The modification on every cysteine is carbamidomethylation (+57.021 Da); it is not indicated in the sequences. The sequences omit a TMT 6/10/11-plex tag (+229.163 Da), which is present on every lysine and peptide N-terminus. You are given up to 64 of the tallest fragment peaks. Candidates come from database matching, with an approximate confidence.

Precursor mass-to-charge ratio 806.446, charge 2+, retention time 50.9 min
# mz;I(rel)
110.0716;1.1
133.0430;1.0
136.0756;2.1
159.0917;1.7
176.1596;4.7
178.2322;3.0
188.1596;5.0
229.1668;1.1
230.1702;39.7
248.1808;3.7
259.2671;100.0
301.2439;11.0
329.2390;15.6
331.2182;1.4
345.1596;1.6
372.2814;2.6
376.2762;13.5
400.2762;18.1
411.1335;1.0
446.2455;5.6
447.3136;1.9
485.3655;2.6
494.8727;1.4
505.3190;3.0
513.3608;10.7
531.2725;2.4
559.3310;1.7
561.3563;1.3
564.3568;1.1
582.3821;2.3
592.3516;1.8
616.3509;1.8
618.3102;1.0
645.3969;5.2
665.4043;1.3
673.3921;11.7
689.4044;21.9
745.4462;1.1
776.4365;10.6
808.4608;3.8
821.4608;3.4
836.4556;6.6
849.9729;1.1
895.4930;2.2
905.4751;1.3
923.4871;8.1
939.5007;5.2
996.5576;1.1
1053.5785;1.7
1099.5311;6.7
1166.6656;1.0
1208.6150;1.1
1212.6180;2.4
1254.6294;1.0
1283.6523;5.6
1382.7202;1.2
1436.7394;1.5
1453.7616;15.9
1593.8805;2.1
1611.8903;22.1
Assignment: VALCYSPSEK
Reliability: very high, 99%
PTMs: only the fixed ones | Calculated mass: 1610.8744 Da | Bonds covered: 9 of 9 | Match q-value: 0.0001 | From protein: 5-deoxy-glucuronate isomerase (iolB, P42413) | Position in protein: 109-118 | Taxon: Bacillus subtilis | Order taken from the database: none
Assignments:
m/z 376.2762: y1
m/z 505.3190: y2
m/z 592.3516: y3
m/z 689.4044: y4
m/z 776.4365: y5
m/z 939.5007: y6
m/z 1099.5311: y7
m/z 1212.6180: y8
m/z 1283.6523: y9
m/z 329.2390: b1
m/z 400.2762: b2
m/z 513.3608: b3
m/z 673.3921: b4
m/z 836.4556: b5
m/z 923.4871: b6
m/z 905.4751: b6-H2O
m/z 301.2439: a1
m/z 372.2814: a2
m/z 485.3655: a3
m/z 645.3969: a4
m/z 808.4608: a5
m/z 895.4930: a6
m/z 1611.8903: precursor
m/z 345.1596: ALC internal
m/z 411.1335: CYS internal
m/z 133.0430: imm(C(cam))
m/z 136.0756: imm(Y)
m/z 230.1702: cleaved tag

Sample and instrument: Sample: Bacillus subtilis PY79. Sample conditions: strain: PY79; material: mature spores; extract: high pH reversed-phase peptide fraction; fraction: 5. Proteins were subjected to digestion with trypsin. The experiment used Orbitrap Fusion as its mass spectrometer.